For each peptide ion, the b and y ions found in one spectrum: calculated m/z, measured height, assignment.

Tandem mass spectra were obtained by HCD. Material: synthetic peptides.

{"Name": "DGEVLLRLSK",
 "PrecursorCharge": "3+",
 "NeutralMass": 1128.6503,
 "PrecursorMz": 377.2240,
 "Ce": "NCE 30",
 "data": [[828.567, 182, "y7"], [729.498, 969, "y6"], [616.414, 999, "y5"], [507.819, 615, "y9++"], [503.330, 298, "y4"], [414.787, 605, "y7++"], [365.253, 834, "y6++"], [347.229, 139, "y3"], [308.711, 246, "y5++"], [302.098, 235, "b3"], [252.169, 55, "y4++"], [234.145, 167, "y2"], [173.056, 286, "b2"], [147.113, 497, "y1"]]}

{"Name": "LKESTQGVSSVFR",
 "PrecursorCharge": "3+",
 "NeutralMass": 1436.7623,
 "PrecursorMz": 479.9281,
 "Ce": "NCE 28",
 "data": [[843.457, 41, "b8"], [751.410, 194, "y7"], [744.389, 241, "b7"], [694.388, 49, "y6"], [687.367, 38, "b6"], [662.846, 44, "y12++"], [595.320, 999, "y5"], [559.309, 57, "b5"], [508.288, 229, "y4"], [490.762, 13, "y9++"], [465.748, 28, "b9++"], [458.261, 40, "b4"], [440.238, 14, "y8++"], [421.256, 122, "y3"], [372.698, 37, "b7++"], [371.229, 15, "b3"], [347.698, 6, "y6++"], [344.187, 24, "b6++"], [322.187, 104, "y2"], [298.164, 67, "y5++"], [280.158, 10, "b5++"], [254.648, 14, "y4++"], [242.186, 47, "b2"], [175.119, 38, "y1"]]}

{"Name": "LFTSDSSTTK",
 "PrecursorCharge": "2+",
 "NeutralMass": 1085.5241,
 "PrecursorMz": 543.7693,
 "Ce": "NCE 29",
 "data": [[973.447, 170, "y9"], [826.379, 999, "y8"], [725.331, 263, "y7"], [638.299, 100, "y6"], [523.272, 108, "y5"], [487.227, 7, "y9++"], [436.240, 18, "y4"], [413.693, 15, "y8++"], [362.207, 27, "b3"], [349.208, 34, "y3"], [261.160, 228, "b2"], [248.160, 31, "y2"], [147.113, 14, "y1"]]}

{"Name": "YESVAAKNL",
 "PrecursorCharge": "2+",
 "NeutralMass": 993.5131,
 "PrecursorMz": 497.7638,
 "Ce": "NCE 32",
 "data": [[863.426, 34, "b8"], [831.457, 140, "y8"], [702.414, 658, "y7"], [621.288, 15, "b6"], [615.382, 152, "y6"], [516.314, 564, "y5"], [479.214, 9, "b4"], [445.277, 327, "y4"], [380.145, 270, "b3"], [374.240, 463, "y3"], [308.195, 11, "y6++"], [293.113, 999, "b2"], [258.661, 10, "y5++"], [246.145, 147, "y2"], [132.102, 63, "y1"]]}

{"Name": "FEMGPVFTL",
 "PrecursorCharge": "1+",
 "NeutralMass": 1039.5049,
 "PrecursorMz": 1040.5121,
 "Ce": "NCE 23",
 "data": [[909.417, 492, "b8"], [808.370, 999, "b7"], [764.401, 669, "y7"], [661.301, 906, "b6"], [576.339, 631, "y5"], [465.180, 116, "b4"]]}

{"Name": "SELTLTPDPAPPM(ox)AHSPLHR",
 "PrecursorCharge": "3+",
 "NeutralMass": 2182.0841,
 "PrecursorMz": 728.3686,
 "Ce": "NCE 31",
 "data": [[1326.674, 31, "y12"], [1229.621, 18, "y11"], [1158.584, 188, "y10"], [1061.531, 70, "y9"], [964.478, 11, "y8"], [936.464, 21, "b18++"], [927.470, 33, "y17++"], [876.946, 36, "y16++"], [820.404, 143, "y15++"], [817.443, 41, "y7"], [769.880, 354, "y14++"], [746.406, 61, "y6"], [721.354, 51, "y13++"], [663.840, 666, "y12++"], [645.345, 141, "b6"], [615.314, 49, "y11++"], [609.347, 115, "y5"], [579.795, 999, "y10++"], [544.298, 47, "b5"], [531.269, 64, "y9++"], [522.315, 80, "y4"], [482.743, 15, "y8++"], [431.214, 142, "b4"], [330.166, 122, "b3"], [217.082, 353, "b2"], [175.119, 148, "y1"]]}

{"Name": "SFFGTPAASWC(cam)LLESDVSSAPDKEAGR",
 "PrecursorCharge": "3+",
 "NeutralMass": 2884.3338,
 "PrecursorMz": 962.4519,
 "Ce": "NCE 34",
 "data": [[1673.834, 208, "y16"], [1560.750, 266, "y15"], [1447.666, 574, "y14"], [1318.623, 728, "y13"], [1231.591, 337, "y12"], [1173.555, 378, "y22++"], [1116.564, 452, "y11"], [1053.992, 199, "y19++"], [1017.496, 971, "y10"], [1010.476, 142, "y18++"], [930.464, 438, "y9"], [917.436, 116, "y17++"], [843.432, 291, "y8"], [837.421, 102, "y16++"], [772.395, 999, "y7"], [724.337, 125, "y14++"], [659.815, 112, "y13++"], [560.315, 793, "y5"], [509.252, 86, "y10++"], [439.198, 106, "b4"], [432.220, 250, "y4"], [386.701, 149, "y7++"], [382.176, 188, "b3"], [303.178, 389, "y3"], [235.108, 805, "b2"], [232.140, 145, "y2"], [175.119, 481, "y1"]]}

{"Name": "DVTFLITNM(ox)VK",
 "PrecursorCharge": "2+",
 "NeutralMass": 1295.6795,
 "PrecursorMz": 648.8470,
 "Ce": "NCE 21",
 "data": [[1150.581, 55, "b10"], [1082.591, 265, "y9"], [1051.513, 43, "b9"], [981.544, 334, "y8"], [904.477, 7, "b8"], [834.475, 720, "y7"], [790.435, 73, "b7"], [721.391, 999, "y6"], [689.387, 177, "b6"], [608.307, 789, "y5"], [576.303, 419, "b5"], [541.799, 370, "y9++"], [507.260, 228, "y4"], [491.276, 83, "y8++"], [463.219, 226, "b4"], [417.741, 34, "y7++"], [393.217, 44, "y3"], [316.150, 327, "b3"], [246.181, 48, "y2"], [215.103, 280, "b2"], [147.113, 134, "y1"]]}

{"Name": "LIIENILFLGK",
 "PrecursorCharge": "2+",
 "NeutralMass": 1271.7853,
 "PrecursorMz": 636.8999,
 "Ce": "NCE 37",
 "data": [[1159.708, 18, "y10"], [1046.625, 318, "y9"], [933.540, 295, "y8"], [804.498, 237, "y7"], [696.429, 41, "b6"], [690.455, 103, "y6"], [583.345, 184, "b5"], [577.371, 394, "y5"], [469.302, 35, "b4"], [464.287, 661, "y4"], [340.259, 60, "b3"], [317.218, 473, "y3"], [227.175, 999, "b2"], [204.134, 487, "y2"], [147.113, 89, "y1"]]}

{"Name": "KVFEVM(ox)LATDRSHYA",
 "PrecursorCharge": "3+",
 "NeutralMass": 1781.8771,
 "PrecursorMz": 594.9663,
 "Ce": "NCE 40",
 "data": [[1033.506, 653, "y9"], [920.422, 999, "y8"], [849.385, 874, "y7"], [750.385, 101, "b6"], [748.337, 214, "y6"], [640.309, 443, "y11++"], [633.310, 413, "y5"], [603.350, 481, "b5"], [504.282, 128, "b4"], [477.209, 92, "y4"], [390.177, 181, "y3"], [375.239, 151, "b3"], [253.118, 558, "y2"], [228.171, 190, "b2"]]}

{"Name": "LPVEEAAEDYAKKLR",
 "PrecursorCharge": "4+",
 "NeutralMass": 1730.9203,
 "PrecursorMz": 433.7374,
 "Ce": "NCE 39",
 "data": [[1293.680, 9, "y11"], [1164.637, 30, "y10"], [1093.600, 43, "y9"], [1022.563, 99, "y8"], [893.520, 351, "y7"], [778.493, 342, "y6"], [711.865, 14, "y12++"], [710.372, 7, "b7"], [647.344, 17, "y11++"], [639.335, 120, "b6"], [615.430, 987, "y5"], [582.822, 81, "y10++"], [568.298, 416, "b5"], [547.304, 447, "y9++"], [544.393, 876, "y4"], [511.785, 432, "y8++"], [447.264, 585, "y7++"], [439.255, 697, "b4"], [416.298, 999, "y3"], [389.750, 753, "y6++"], [310.213, 300, "b3"], [308.219, 318, "y5++"], [288.203, 471, "y2"], [272.700, 153, "y4++"], [260.169, 7, "y6+++"], [211.144, 507, "b2"], [175.119, 686, "y1"]]}

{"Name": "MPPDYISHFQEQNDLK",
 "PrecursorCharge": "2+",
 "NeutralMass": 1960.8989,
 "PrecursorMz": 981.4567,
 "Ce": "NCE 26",
 "data": [[1733.813, 99, "y14"], [1521.733, 38, "y12"], [1358.670, 76, "y11"], [1345.588, 40, "b11"], [1245.586, 254, "y10"], [1216.546, 24, "b10"], [1158.554, 115, "y9"], [1088.487, 27, "b9"], [1021.495, 129, "y8"], [941.419, 86, "b8"], [915.936, 999, "y15++"], [908.404, 87, "b15++"], [874.427, 86, "y7"], [867.410, 364, "y14++"], [851.862, 168, "b14++"], [804.360, 28, "b7"], [761.370, 131, "y12++"], [746.368, 37, "y6"], [717.328, 155, "b6"], [617.325, 77, "y5"], [604.244, 86, "b5"], [489.267, 40, "y4"], [441.180, 69, "b4"], [326.153, 20, "b3"], [260.197, 195, "y2"], [229.101, 131, "b2"]]}